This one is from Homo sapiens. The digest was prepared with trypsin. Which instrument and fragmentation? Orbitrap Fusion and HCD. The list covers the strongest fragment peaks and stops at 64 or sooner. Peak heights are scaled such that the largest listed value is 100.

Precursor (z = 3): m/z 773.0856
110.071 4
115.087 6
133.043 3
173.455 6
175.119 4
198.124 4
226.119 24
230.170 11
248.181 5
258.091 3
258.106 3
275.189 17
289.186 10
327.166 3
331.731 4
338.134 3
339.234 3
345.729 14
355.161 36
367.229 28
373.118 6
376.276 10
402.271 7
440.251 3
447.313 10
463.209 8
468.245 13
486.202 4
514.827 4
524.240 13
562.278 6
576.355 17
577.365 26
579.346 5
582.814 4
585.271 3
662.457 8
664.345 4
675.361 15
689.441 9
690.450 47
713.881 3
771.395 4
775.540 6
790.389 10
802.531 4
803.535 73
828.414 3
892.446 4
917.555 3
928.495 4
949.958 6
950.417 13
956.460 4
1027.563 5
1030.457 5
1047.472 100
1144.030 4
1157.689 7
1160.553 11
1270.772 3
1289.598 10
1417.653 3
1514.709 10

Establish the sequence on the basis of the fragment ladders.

The precursor's neutral mass is 2316.235 Da, given m/z 773.0856 and charge 3+.

y ladder as read from the C-terminus, with water plus a proton (19.018) as the base:
y1 175.119: +156.101 = R
y3 463.209: +288.090 = perhaps C(+57.02) + Q (order unknown)
y4 562.278: +99.069 = V
y5 675.361: +113.083 = L/I
y6 790.389: +115.028 = D
y7 950.417: +160.028 = C(+57.02)
y8 1047.472: +97.055 = P
y9 1160.553: +113.081 = L/I
y10 1289.598: +129.045 = E
y11 1417.653: +128.055 = Q
y12 1514.709: +97.056 = P
Final y -> MH+: 802.53 = a gap, not read here

b fragments, read from the N-terminus, starting with one proton (1.007):
b1 367.229: +366.222 = H with the terminal +229.16
b3 577.365: +210.136 = perhaps L/I + P (order unknown)
b4 690.450: +113.085 = L/I
b5 803.535: +113.085 = L/I
b? 1157.689: +354.154 = a gap, not read here
b? 1270.772: +113.083 = L/I

Partial sequence: (+229.16)-H[210.136 Da]LLPQELPC(+57.02)DLV[288.090 Da]R. Mass does not tell L from I, so L stands for either.

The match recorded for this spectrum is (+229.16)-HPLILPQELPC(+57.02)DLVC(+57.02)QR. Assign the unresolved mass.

210.136: PL, 210.137 by calculation
288.090: C(+57.02)Q, 288.089 by calculation
Whole peptide: calculated 2316.229 Da, measured 2316.235.

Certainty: very strong, 99%
Assignments: y8 at 1047.47; b5 at 803.54; b4 at 690.45; internal-PQE at 355.16; b1 at 367.23; b3 at 577.37; internal-PQ at 226.12; y5 at 675.36; b4(2+) at 345.73; y8(2+) at 524.24; y7 at 950.42; internal-LPQE at 468.25; y9 at 1160.55; intact tag at 230.17; b3(2+) at 289.19; y10 at 1289.60; y12 at 1514.71; y6 at 790.39; y3 at 463.21; a4 at 662.46; b5(2+) at 402.27; b8 at 1157.69; internal-PC(+57.02)D at 373.12; a5 at 775.54; y4 at 562.28; b8(2+) at 579.35; y1 at 175.12; b7(2+) at 514.83; internal-PQ-CO at 198.12; internal-LPC(+57.02)D at 486.20; imm(H) at 110.07; internal-QE at 258.11; b9 at 1270.77; internal-PC(+57.02) at 258.09; a1 at 339.23; imm(C(cam)) at 133.04; internal-PC(+57.02)DLV at 585.27; y11 at 1417.65